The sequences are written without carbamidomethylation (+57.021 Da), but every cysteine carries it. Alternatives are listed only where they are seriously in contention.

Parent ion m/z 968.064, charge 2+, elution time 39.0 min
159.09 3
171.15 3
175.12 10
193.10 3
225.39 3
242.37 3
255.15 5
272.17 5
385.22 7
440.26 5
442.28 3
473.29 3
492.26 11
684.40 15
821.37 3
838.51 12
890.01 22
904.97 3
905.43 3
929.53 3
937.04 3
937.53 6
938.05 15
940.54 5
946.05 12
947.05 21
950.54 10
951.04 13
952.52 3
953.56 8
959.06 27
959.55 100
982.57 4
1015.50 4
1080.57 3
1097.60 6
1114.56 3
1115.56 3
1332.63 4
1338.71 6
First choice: RVEASLIGRDVVVTPAPR (0.90)
Modifications: none
Theoretical neutral mass: 1934.1061 Da
Cleavages seen: 7 of 17
Neutral mass: 1934.113 Da
Residues the ladder does not order: V2-E3, A4-R9, V11-T14, P15-A16
What each peak is:
y1 175.12
y2-NH3 255.15
y2 272.17
b3 385.22
y4 440.26
y8 838.51
y17++ 890.01
prec-H2O++ 959.06
prec-NH3++ 959.55
b9 982.57
b10-NH3 1080.57
b10 1097.60

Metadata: Taxon: Streptomyces peucetius subsp. caesius. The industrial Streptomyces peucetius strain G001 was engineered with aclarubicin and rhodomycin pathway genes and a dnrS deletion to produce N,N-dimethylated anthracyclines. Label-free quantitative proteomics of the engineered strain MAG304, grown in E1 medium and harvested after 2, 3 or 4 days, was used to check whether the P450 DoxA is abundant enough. Enzyme used for proteolysis: trypsin. The spectra come from Q Exactive HF, and fragmentation was by HCD.